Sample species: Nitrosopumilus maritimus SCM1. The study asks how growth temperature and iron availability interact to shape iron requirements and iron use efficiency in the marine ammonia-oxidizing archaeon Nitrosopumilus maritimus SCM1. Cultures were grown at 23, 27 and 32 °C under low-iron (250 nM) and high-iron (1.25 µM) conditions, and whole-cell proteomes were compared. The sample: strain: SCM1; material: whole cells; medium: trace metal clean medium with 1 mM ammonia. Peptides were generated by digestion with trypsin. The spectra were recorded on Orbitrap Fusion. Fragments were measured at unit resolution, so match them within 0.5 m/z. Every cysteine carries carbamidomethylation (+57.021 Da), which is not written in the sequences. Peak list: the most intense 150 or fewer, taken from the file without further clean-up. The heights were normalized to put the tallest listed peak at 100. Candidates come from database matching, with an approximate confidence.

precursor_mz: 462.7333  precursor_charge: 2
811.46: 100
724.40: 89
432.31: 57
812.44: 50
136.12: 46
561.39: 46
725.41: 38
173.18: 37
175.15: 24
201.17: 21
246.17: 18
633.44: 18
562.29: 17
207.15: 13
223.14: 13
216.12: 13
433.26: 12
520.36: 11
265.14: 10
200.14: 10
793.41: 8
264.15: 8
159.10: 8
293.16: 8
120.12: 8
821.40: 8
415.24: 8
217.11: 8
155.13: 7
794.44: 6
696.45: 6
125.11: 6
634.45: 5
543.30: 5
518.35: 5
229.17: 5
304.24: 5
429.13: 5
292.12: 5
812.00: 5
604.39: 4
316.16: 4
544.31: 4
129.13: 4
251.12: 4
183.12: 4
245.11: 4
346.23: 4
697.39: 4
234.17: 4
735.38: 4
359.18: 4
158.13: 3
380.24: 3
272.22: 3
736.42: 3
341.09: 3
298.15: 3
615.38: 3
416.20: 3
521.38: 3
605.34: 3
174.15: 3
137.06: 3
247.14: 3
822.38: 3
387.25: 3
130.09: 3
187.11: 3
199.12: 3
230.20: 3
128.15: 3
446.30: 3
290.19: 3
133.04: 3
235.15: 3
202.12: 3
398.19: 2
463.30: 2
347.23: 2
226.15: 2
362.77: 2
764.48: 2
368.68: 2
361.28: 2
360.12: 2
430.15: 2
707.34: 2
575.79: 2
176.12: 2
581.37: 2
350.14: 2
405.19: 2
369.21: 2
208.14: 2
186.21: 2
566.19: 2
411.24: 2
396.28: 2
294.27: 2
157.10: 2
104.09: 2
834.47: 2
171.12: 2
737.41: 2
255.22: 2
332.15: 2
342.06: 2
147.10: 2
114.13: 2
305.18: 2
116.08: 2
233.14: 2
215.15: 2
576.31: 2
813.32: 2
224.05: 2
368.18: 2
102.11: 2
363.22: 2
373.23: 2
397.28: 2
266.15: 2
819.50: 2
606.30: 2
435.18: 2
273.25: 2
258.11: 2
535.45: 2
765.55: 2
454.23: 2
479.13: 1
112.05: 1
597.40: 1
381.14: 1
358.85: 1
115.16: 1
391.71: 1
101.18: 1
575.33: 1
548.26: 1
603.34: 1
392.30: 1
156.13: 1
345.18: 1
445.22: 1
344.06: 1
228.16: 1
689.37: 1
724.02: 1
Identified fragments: 175.15 y1; 246.17 y2; 432.31 y3; 561.39 y4; 724.40 y5; 811.46 y6; 201.17 b2; 158.13 y1-NH3; 229.17 y2-NH3; 415.24 y3-NH3; 543.30 y4-H2O; 707.34 y5-NH3; 793.41 y6-H2O; 183.12 b2-H2O; 346.23 b3-H2O; 173.18 a2; 136.12 immonium Y; 159.10 immonium W; 433.26 y3 M+1; 562.29 y4 M+1; 725.41 y5 M+1
Likeliest peptide: LSYEWAR
Posterior probability: 0.99
Mods: none
Elemental formula: C43H61N11O12
Monoisotopic mass: 923.4501 Da
Matched intensity: 54%
Cleavages seen: 6 of 6
Stretches of unproven order: none